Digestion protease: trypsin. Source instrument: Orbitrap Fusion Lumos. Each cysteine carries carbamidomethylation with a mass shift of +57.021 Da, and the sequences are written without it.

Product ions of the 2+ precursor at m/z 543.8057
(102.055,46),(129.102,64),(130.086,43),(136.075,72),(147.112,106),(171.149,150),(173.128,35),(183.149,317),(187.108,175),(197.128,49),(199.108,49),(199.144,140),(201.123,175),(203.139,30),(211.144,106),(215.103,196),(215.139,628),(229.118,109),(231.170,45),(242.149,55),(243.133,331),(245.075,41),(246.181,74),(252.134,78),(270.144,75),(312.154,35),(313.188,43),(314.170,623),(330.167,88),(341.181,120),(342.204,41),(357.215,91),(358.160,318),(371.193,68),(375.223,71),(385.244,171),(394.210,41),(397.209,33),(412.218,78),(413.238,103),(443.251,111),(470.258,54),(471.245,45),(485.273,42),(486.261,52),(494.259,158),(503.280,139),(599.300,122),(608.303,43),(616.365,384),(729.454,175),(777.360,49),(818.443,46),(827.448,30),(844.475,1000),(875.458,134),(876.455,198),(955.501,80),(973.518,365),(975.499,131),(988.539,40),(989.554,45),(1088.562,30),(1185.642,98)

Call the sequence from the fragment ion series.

Precursor m/z = 543.8057, charge = 2+, neutral mass = 1085.597 Da.

Reading from the C-terminal end, the y series starts at water plus a proton (19.018):
y1 147.112: +128.094 = K
y2 246.181: +99.069 = V
y3 375.223: +129.042 = E
y4 503.280: +128.057 = Q
y5 616.365: +113.085 = L/I
y6 729.454: +113.089 = L/I
y7 844.475: +115.021 = D
y8 973.518: +129.043 = E
Spacing between the final y ion and MH+: 113.09 = L/I

b-ion ladder, read starting at the N-terminus, from a single proton (1.007):
b2 243.133: +242.126 = a gap that may be E + L/I, or K + N (this step gives no order)
b3 358.160: +115.027 = D
b4 471.245: +113.085 = L/I

Spectrum assigned to LEDILQEVK (calc. 1085.597 Da). Note that the steps do not separate L from I.

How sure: 99%
Fragment matches: 102.055 -> imm. E, 129.102 -> y1-H2O+, 130.086 -> y1-NH3+, 147.112 -> y1+, 201.123 -> internal-DI-CO, 215.139 -> a2+, 229.118 -> internal-DI, 242.149 -> internal-LQ, 243.133 -> b2+, 245.075 -> internal-ED, 246.181 -> y2+, 330.167 -> a3+, 342.204 -> internal-DIL, 357.215 -> y3-H2O+, 358.160 -> b3+, 371.193 -> internal-LQE, 375.223 -> y3+, 443.251 -> a4+, 470.258 -> internal-DILQ, 471.245 -> b4+, 485.273 -> y4-H2O+, 503.280 -> y4+, 616.365 -> y5+, 729.454 -> y6+, 827.448 -> y7-NH3+, 844.475 -> y7+, 955.501 -> y8-H2O+, 973.518 -> y8+